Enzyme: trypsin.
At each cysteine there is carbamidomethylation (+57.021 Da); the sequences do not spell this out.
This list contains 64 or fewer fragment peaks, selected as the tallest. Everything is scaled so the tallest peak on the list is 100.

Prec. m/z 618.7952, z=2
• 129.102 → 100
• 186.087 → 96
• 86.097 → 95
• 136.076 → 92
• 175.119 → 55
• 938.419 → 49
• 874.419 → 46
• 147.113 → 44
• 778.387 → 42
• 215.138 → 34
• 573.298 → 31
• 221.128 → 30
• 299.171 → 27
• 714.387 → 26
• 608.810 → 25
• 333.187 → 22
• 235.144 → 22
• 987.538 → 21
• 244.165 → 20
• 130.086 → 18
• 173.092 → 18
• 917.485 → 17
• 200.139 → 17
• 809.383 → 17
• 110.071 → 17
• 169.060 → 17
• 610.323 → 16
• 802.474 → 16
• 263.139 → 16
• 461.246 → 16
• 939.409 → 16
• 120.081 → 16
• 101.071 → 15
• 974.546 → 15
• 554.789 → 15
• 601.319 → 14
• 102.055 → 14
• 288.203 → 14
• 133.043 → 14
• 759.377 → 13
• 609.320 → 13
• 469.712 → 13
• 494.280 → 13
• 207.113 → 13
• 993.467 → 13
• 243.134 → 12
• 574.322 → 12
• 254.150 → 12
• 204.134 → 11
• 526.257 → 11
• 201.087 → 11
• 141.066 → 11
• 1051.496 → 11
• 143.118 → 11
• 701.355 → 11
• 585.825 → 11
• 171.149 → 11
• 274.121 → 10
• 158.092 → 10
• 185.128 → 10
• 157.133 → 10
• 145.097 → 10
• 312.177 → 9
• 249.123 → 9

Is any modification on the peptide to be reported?
Modified: yes (oxidation on M6).

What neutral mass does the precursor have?
M = (m/z − 1.00728) × 2 = 1235.576 Da.

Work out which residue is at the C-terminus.
Residue: arginine (R).

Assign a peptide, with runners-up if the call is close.
ANICGM(ox)IQGTR
Confidence in the match: 0.99

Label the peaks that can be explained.
86.10 immonium L/I, 101.07 immonium Q, 133.04 immonium C(cam), 158.09 a2, 169.06 b2-NH3, 175.12 y1, 186.09 b2, 299.17 b3, 333.19 y3, 461.25 y4, 469.71 y8^2+, 526.26 y9^2+, 714.39 y7-CH4SO, 778.39 y7, 874.42 y8-CH4SO, 938.42 y8, 1051.50 y9

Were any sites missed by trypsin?
None present.

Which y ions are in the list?
y1, y3, y4, y7, y8 and y9.